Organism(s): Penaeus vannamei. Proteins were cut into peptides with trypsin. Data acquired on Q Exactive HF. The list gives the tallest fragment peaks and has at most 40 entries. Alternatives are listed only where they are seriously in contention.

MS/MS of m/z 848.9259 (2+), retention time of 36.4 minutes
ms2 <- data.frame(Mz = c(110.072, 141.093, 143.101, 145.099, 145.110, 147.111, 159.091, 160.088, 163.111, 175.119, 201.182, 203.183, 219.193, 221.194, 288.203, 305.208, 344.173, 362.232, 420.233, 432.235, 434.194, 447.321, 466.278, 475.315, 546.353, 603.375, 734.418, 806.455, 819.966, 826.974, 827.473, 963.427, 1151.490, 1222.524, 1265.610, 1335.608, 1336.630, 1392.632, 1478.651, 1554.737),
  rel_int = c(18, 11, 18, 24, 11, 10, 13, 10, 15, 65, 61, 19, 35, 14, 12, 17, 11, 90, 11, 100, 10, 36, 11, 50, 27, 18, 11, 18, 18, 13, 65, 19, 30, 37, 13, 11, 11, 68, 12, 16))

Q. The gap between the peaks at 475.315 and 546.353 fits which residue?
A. Gap: 71.038 | Match: alanine (A) | Residue mass: 71.037

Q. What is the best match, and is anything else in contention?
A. (itraq8)-GIAGMGGSSAGDAWR [firm]

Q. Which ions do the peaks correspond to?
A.
mz,ion
432.235,y3
362.232,b1
175.119,y1
475.315,b2
1222.524,y13
447.321,a2
1151.490,y12
546.353,b3
963.427,y10
603.375,b4
159.091,W immonium
1265.610,b12
1336.630,b13
344.173,y2-NH3
734.418,b5
1335.608,y14

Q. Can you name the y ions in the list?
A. y1, y3, y10, y12, y13 and y14.

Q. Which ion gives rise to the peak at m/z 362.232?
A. m/z 362.232 is labelled b1, which refers to the first residue (G), charge 1+.